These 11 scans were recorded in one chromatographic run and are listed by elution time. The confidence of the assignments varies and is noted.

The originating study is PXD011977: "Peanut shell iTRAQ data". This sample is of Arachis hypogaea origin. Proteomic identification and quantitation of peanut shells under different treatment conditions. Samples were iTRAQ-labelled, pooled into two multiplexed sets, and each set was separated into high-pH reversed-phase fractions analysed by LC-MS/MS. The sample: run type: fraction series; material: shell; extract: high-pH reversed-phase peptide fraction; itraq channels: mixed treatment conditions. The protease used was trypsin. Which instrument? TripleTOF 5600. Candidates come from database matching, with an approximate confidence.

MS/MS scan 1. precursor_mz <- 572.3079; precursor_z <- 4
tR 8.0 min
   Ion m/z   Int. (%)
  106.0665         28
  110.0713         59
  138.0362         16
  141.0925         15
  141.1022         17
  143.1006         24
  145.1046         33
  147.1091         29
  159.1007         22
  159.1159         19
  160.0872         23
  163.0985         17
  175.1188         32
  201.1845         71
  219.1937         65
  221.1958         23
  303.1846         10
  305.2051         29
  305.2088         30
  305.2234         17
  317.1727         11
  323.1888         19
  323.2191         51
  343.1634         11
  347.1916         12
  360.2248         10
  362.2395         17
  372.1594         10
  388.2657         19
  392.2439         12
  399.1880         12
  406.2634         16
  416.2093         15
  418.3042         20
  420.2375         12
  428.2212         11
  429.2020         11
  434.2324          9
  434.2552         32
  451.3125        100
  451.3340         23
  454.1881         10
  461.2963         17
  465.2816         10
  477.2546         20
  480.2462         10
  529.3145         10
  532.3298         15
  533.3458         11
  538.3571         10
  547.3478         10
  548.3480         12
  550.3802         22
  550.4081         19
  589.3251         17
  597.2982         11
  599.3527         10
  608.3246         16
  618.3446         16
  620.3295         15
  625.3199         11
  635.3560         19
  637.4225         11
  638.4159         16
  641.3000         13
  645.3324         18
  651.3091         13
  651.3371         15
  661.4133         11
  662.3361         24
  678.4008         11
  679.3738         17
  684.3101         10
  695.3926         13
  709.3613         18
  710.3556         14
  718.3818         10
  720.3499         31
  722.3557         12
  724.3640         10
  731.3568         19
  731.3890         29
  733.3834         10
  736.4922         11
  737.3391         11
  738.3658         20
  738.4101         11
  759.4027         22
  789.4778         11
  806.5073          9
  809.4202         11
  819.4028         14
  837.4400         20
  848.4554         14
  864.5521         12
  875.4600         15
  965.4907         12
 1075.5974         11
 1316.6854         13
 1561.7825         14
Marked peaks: {"451.3125": "y(1) +K(itraq8)", "550.3802": "y(2) +V", "806.5073": "y(5) +GAQ", "392.2439": "b(1) +(itraq8)-S", "651.3371": "b(4) +GSD", "738.3658": "b(5) +S", "837.4400": "b(6) +V", "965.4907": "b(7) +Q", "661.4133": "y(3)-17", "789.4778": "y(5)-17", "720.3499": "b(5)-18", "819.4028": "b(6)-18"}
Matches:
1) (itraq8)-SGSDSVQNNSSLGAQVK(itraq8) | 90%

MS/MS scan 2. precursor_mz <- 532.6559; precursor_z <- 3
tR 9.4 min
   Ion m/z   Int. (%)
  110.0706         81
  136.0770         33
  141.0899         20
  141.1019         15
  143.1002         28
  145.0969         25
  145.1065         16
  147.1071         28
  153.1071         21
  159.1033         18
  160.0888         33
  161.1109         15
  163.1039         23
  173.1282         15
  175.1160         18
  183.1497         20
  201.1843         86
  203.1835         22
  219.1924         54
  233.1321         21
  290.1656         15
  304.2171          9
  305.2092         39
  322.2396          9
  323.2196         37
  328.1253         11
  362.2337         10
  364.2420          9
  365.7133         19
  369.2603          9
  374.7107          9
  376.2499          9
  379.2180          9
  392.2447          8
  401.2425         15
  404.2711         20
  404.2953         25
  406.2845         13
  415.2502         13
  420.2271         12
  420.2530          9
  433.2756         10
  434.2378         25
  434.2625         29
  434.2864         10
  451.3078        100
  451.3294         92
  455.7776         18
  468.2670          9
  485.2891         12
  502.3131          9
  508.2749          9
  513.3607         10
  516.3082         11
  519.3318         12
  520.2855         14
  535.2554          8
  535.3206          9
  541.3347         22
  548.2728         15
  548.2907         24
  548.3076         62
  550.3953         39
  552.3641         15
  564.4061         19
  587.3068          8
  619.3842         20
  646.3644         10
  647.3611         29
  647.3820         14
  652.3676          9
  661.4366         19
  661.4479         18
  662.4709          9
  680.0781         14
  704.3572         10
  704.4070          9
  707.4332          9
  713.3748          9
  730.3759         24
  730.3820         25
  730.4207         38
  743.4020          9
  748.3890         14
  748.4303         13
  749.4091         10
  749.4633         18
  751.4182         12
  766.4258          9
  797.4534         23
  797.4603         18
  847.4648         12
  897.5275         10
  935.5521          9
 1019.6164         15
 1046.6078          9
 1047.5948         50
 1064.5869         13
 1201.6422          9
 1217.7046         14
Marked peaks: {"550.3953": "y(2) +VK(itraq8)", "434.2625": "b(1) +(itraq8)-E", "548.2907": "b(2) +N", "647.3611": "b(3) +V", "434.2864": "y(1)-17"}
Matches:
1) (itraq8)-ENVTVAQVK(itraq8) | 80%
2) anything else | 20%

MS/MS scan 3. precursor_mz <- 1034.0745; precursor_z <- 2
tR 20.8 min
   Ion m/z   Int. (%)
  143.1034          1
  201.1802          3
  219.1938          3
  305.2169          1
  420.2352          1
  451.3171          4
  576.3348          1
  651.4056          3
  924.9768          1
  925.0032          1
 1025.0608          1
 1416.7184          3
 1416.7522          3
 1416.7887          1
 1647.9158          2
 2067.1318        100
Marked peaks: {"451.3171": "y(1) +K(itraq8)", "651.4056": "y(3) +AE", "1647.9158": "y(12)", "420.2352": "b(1) +(itraq8)-D", "576.3348": "b(2) +R", "1416.7522": "b(10)", "1025.0608": "p-18^2", "2067.1318": "p"}
Matches:
1) (itraq8)-DRPALAMIEDAEK(itraq8) | 90%

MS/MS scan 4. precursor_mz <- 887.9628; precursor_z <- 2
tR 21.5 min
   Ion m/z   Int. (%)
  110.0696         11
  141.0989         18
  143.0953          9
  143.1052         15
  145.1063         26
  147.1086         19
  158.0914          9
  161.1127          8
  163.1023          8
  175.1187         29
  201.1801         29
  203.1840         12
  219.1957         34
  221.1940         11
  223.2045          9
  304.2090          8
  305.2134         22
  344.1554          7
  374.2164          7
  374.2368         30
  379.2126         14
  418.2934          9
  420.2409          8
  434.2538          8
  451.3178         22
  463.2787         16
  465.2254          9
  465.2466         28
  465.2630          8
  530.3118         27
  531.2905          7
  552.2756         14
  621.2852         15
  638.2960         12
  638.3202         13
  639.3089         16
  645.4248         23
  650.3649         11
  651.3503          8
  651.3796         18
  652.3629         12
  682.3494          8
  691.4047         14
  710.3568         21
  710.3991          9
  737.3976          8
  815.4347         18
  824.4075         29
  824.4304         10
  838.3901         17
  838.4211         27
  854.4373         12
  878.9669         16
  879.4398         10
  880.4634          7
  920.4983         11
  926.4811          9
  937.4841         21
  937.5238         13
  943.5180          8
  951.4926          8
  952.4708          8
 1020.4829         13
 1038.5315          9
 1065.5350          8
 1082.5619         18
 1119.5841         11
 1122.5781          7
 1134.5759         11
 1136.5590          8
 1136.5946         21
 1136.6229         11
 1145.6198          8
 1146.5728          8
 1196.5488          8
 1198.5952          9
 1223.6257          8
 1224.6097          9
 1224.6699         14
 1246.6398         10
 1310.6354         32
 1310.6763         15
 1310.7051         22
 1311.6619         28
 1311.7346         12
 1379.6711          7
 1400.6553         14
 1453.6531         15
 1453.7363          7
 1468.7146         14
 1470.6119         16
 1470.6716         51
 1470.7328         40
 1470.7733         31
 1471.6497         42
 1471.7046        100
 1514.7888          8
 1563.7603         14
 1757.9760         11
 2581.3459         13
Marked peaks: {"175.1187": "y(1) +R", "379.2126": "y(3) +GF", "638.2960": "y(5) +MQ", "824.4075": "y(7) +SV", "937.4841": "y(8) +L", "1065.5350": "y(9) +Q", "1136.5946": "y(10) +A", "1223.6257": "y(11) +S", "1310.6354": "y(12) +S", "465.2466": "b(1) +(itraq8)-C(cam)", "552.2756": "b(2) +S", "639.3089": "b(3) +S", "710.3568": "b(4) +A", "838.3901": "b(5) +Q", "951.4926": "b(6) +L", "1038.5315": "b(7) +S", "1453.7363": "b(11)", "158.0914": "y(1)-17", "621.2852": "b(3)-18", "1119.5841": "b(8)-18", "1379.6711": "b(10)-17", "682.3494": "a(4)", "879.4398": "p-17^2", "305.2134": "whole tag"}
Matches:
1) (itraq8)-C(cam)SSAQLSVMQGFR | 90%

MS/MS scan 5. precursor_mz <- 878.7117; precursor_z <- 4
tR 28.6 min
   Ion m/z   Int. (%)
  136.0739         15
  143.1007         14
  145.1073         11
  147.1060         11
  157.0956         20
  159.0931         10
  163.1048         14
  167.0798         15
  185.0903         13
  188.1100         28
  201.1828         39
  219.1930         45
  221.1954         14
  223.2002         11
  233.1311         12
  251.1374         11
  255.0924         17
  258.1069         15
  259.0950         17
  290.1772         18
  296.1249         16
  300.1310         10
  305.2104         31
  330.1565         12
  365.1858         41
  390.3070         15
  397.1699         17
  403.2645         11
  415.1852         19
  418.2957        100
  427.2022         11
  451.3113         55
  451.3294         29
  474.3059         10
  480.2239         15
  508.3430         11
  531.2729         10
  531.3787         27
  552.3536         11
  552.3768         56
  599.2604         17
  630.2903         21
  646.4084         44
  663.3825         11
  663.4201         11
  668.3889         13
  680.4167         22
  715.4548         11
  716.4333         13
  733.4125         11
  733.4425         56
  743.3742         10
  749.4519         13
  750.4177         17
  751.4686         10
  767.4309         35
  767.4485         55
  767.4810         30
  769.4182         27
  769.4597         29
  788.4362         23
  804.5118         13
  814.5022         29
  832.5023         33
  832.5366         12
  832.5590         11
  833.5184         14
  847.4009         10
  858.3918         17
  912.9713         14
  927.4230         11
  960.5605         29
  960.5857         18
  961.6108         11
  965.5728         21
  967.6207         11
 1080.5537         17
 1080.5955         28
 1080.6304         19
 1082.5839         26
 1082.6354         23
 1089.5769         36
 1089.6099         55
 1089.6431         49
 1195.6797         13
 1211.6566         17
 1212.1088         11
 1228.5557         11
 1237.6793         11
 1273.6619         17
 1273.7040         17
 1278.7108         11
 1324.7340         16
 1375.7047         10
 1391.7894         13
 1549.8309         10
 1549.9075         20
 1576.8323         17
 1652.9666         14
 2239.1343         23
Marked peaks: {"451.3113": "y(1) +K(itraq8)", "552.3768": "y(2) +T", "680.4167": "y(3) +Q", "767.4485": "y(4) +S", "1082.5839": "y(7) +DSI", "1195.6797": "y(8) +I", "1324.7340": "y(9) +E", "912.9713": "y(14)^2", "2239.1343": "y(18)", "1212.1088": "y(20)^2 +PS", "418.2957": "b(1) +(itraq8)-I", "531.3787": "b(2) +I", "646.4084": "b(3) +D", "733.4425": "b(4) +S", "832.5023": "b(5) +V", "960.5605": "b(6) +Q", "1089.6099": "b(7) +E", "1273.7040": "b(9) +PS", "749.4519": "y(4)-18", "750.4177": "y(4)-17", "814.5022": "b(5)-18", "390.3070": "a(1)", "804.5118": "a(5)", "305.2104": "whole tag"}
Matches:
1) (itraq8)-IIDSVQEPSPSETPSSTQEIDSISQTK(itraq8) | 99%

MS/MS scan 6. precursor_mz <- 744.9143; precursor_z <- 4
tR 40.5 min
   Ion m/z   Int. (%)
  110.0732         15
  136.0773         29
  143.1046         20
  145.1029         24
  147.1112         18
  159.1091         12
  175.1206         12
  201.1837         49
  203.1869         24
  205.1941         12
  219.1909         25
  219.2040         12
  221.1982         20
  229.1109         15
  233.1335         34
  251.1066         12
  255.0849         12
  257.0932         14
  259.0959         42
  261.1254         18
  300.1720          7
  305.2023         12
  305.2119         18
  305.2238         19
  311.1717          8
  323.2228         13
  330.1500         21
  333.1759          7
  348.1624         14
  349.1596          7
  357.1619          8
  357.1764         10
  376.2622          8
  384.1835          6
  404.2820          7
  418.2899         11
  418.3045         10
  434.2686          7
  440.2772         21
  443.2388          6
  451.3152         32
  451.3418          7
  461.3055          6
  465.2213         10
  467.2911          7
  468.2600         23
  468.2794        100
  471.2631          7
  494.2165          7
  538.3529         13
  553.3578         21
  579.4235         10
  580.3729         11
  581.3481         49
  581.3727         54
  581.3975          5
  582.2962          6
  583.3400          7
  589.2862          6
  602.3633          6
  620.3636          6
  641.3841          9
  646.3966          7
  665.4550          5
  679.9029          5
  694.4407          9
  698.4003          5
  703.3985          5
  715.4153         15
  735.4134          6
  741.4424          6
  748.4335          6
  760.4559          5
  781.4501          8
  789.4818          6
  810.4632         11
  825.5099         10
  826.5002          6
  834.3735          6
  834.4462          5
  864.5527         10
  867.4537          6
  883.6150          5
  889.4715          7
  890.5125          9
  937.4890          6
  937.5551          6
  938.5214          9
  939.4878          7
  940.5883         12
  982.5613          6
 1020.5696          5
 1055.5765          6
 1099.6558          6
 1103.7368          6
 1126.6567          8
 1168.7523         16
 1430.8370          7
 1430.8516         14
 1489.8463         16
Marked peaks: {"451.3152": "y(1) +K(itraq8)", "883.6150": "y(2) +K(itraq8)", "1168.7523": "y(5) +GLD", "1430.8516": "y(7) +FD", "890.5125": "y(10)^2 +SYV", "1020.5696": "y(12)^2 +PY", "468.2794": "b(1) +(itraq8)-Y", "440.2772": "a(1)", "136.0773": "imm. Y", "305.2119": "whole tag"}
Matches:
1) (itraq8)-YIPMQPYSYVFDGLDK(itraq8)K(itraq8) | 90%

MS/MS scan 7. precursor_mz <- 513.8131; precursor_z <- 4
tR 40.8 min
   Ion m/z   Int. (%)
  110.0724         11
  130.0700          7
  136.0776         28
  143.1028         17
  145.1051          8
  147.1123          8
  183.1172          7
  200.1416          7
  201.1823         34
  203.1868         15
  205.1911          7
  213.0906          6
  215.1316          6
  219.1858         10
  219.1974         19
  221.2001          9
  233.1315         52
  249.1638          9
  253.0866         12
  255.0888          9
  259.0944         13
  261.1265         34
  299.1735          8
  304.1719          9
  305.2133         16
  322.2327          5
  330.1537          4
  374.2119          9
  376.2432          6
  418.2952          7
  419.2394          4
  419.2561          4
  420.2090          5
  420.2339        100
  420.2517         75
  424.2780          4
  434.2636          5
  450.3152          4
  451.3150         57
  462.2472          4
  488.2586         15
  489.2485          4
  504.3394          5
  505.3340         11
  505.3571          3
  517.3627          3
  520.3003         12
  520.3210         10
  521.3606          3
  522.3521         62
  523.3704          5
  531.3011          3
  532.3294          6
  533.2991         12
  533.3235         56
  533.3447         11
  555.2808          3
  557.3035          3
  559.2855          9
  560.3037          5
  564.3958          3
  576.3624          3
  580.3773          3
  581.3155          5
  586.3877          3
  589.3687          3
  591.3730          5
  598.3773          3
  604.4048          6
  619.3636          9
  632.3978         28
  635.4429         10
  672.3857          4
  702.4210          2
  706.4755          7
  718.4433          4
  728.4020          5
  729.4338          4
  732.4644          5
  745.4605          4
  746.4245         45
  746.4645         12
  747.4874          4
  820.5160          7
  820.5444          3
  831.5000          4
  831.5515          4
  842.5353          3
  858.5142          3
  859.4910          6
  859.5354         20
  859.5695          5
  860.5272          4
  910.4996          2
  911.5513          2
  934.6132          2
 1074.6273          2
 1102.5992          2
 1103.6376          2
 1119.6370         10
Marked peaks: {"451.3150": "y(1) +K(itraq8)", "522.3521": "y(2) +A", "635.4429": "y(3) +I", "706.4755": "y(4) +A", "820.5160": "y(5) +N", "420.2339": "b(1) +(itraq8)-D", "533.3235": "b(2) +I", "632.3978": "b(3) +V", "746.4245": "b(4) +N", "859.5354": "b(5) +L", "1119.6370": "b(7) +PY", "702.4210": "y(10)-17^2", "1102.5992": "b(7)-17", "505.3340": "a(2)", "604.4048": "a(3)", "718.4433": "a(4)", "299.1735": "internal INA", "559.2855": "internal PYINA", "136.0776": "imm. Y", "305.2133": "whole tag"}
Matches:
1) (itraq8)-DIVNLPYINAIAK(itraq8) | 99%

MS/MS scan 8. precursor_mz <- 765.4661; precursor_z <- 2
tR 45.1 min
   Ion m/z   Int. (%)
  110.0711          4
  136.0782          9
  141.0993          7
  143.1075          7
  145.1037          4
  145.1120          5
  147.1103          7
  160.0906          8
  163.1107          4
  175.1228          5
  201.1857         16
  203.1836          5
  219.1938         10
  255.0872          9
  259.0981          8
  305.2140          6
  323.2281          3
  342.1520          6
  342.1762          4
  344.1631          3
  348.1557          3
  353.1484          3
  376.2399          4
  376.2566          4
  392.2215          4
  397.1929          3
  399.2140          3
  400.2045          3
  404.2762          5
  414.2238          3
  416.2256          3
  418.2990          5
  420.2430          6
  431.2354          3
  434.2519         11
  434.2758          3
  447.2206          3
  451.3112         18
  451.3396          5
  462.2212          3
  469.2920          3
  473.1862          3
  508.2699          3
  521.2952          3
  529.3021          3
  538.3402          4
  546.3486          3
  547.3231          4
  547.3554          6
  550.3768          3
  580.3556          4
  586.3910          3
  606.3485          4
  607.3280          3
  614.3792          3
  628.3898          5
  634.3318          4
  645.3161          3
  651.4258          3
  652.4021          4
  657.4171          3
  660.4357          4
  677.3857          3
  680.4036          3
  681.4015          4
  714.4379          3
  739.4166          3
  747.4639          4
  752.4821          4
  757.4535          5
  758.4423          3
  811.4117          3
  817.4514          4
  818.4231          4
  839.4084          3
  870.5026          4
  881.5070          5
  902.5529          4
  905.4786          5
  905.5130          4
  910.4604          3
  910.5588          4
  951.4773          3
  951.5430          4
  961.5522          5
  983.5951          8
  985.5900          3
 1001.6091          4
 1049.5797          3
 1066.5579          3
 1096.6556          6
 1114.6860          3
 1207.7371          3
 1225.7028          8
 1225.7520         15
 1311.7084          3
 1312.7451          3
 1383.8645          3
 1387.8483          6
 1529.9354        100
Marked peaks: {"416.2256": "y(4)", "529.3021": "y(5) +L", "628.3898": "y(6) +V", "870.5026": "y(8) +LE", "983.5951": "y(9) +L", "1096.6556": "y(10) +I", "434.2519": "b(1) +(itraq8)-E", "660.4357": "b(3) +IL", "902.5529": "b(5) +LE", "1001.6091": "b(6) +V", "1114.6860": "b(7) +L", "342.1762": "y(3)-17", "739.4166": "y(7)-18", "305.2140": "whole tag"}
Matches:
1) (itraq8)-EILLEVLGPSR | 90%

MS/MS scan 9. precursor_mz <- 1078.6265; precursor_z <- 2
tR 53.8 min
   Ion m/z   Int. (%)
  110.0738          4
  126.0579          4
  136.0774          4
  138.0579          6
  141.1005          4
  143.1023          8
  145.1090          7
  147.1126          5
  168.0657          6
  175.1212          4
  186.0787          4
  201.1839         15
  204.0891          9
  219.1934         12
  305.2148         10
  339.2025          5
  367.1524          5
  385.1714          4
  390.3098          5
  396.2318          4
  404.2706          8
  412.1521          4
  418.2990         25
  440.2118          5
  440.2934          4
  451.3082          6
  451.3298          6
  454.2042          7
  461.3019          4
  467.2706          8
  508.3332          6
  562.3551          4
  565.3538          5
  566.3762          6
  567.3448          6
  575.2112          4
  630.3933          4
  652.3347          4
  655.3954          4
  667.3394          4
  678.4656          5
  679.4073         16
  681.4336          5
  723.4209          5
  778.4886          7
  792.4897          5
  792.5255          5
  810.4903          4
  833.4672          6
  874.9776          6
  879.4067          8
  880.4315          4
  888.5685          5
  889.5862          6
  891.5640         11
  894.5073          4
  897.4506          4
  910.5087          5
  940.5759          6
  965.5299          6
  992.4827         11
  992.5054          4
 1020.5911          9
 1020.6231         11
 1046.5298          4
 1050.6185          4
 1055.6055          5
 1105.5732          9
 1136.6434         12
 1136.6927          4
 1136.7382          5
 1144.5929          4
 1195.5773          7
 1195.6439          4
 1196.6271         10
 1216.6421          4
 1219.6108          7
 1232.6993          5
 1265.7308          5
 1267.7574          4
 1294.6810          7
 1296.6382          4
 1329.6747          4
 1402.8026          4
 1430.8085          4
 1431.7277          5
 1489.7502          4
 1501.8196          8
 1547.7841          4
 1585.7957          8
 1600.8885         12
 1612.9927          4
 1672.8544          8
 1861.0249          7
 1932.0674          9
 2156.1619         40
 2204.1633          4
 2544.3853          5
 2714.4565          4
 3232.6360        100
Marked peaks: {"508.3332": "y(2) +GK(itraq8)", "655.3954": "y(3) +F", "1136.6434": "y(8)", "418.2990": "b(1) +(itraq8)-L", "565.3538": "b(2) +F", "679.4073": "b(3) +N", "792.4897": "b(4) +I", "891.5640": "b(5) +V", "1020.5911": "b(6) +E", "1232.6993": "b(8) +PD", "1402.8026": "b(10) +VA"}
Matches:
1) (itraq8)-LFNIVEPDVAVFGK(itraq8) | 90%

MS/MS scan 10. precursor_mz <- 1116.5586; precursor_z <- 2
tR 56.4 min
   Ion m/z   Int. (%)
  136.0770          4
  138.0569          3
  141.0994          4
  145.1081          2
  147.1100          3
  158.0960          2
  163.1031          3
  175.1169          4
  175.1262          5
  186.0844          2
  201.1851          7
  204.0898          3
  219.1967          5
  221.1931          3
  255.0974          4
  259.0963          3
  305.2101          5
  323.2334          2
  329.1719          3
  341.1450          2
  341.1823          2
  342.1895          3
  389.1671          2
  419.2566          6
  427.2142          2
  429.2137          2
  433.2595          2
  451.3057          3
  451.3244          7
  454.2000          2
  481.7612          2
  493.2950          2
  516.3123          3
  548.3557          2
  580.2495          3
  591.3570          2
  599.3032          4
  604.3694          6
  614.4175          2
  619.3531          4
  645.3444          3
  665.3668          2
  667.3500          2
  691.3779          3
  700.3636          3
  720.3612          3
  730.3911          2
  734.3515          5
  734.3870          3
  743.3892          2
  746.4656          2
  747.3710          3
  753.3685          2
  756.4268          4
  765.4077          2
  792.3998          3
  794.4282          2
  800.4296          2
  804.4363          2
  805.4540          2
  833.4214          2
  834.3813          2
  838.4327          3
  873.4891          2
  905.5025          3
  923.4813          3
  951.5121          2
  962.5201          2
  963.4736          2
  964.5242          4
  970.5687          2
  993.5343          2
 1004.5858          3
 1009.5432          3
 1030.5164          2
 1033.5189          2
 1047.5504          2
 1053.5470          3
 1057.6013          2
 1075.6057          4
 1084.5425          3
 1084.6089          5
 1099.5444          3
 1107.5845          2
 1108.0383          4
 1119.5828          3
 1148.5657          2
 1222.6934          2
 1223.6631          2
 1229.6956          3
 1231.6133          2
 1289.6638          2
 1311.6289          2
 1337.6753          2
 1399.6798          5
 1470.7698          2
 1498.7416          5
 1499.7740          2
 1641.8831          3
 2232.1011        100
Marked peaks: {"175.1169": "y(1) +R", "516.3123": "y(4) +LID", "645.3444": "y(5) +E", "1399.6798": "y(11)", "1498.7416": "y(12) +V", "419.2566": "b(1) +(itraq8)-N", "734.3515": "b(4) +AED", "833.4214": "b(5) +V", "1033.5189": "b(7) +AE", "1311.6289": "y(10)-17", "1108.0383": "p-17^2", "2232.1011": "p", "136.0770": "imm. Y", "305.2101": "whole tag"}
Matches:
1) (itraq8)-NAEDVAEDYLYELIDR | 90%

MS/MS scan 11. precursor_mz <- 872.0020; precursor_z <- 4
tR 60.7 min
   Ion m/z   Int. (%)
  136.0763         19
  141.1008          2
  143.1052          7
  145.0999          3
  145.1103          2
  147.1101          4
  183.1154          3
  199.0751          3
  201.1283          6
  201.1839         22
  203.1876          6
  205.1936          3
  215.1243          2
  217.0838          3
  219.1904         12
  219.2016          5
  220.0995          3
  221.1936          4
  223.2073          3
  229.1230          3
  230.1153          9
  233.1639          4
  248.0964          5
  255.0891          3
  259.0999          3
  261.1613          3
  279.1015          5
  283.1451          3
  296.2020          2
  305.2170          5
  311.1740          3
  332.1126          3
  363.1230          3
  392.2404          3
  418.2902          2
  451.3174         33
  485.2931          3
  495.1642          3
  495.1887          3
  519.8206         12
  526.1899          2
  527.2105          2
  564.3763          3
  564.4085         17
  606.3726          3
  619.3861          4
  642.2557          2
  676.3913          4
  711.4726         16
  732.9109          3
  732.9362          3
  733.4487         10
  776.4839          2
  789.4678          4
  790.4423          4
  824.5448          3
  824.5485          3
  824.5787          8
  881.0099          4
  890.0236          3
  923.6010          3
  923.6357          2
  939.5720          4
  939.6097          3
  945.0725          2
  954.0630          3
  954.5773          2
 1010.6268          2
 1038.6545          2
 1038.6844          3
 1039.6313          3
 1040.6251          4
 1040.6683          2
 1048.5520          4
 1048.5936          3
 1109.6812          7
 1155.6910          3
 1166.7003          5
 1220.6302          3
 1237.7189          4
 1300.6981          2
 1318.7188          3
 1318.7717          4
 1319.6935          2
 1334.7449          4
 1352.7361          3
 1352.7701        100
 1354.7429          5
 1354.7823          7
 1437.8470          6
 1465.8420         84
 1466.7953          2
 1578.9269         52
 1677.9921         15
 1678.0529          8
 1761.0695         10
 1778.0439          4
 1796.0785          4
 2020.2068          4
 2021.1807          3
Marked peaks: {"451.3174": "y(1) +K(itraq8)", "564.4085": "y(2) +L", "711.4726": "y(3) +F", "824.5485": "y(4) +I", "939.5720": "y(5) +D", "1040.6251": "y(6) +T", "1318.7188": "y(8) +YD", "392.2404": "b(1) +(itraq8)-S", "824.5448": "b(2) +K(itraq8)", "923.6010": "b(3) +V", "1038.6545": "b(4) +D", "519.8206": "b(4)^2", "1109.6812": "b(5) +A", "1166.7003": "b(6) +G", "1237.7189": "b(7) +A", "1352.7701": "b(8) +D", "1465.8420": "b(9) +L", "1578.9269": "b(10) +I", "1677.9921": "b(11) +V", "890.0236": "b(12)^2 +T", "954.0630": "b(13)^2 +Q", "2020.2068": "b(14) +L", "1300.6981": "y(8)-18", "1334.7449": "b(8)-18", "1761.0695": "b(12)-18", "881.0099": "b(12)-18^2", "1437.8470": "a(9)", "230.1153": "internal TQ", "233.1639": "internal LF-28", "261.1613": "internal LF", "527.2105": "internal FYDT", "136.0763": "imm. Y"}
Matches:
1) (itraq8)-SK(itraq8)VDAGADLIVTQLFYDTDIFLK(itraq8) | 99%